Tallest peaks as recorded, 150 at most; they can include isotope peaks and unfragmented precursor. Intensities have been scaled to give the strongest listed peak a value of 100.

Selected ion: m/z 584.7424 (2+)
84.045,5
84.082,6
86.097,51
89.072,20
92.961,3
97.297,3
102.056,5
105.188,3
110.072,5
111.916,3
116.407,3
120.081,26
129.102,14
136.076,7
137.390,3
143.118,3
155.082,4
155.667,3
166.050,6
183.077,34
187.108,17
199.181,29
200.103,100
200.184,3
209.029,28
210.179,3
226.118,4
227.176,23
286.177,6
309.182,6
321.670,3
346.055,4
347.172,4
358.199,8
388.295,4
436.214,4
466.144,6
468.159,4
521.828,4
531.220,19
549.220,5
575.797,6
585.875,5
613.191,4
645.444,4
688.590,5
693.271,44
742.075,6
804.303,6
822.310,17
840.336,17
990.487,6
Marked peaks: no assignments
Potential peptides: unassigned
Measured neutral mass: 1167.470 Da

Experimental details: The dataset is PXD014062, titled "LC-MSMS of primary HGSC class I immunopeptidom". The sample material stems from Homo sapiens. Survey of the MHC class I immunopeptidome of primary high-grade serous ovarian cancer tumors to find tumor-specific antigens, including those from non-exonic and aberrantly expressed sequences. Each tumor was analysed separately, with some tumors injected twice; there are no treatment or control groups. Sample conditions: material: ovarian tumor tissue; clinical group: high-grade serous ovarian carcinoma; extract: MHC class I immunoprecipitated peptides (W6/32). No protease was added before measurement. What were the spectra measured on? Q Exactive HF.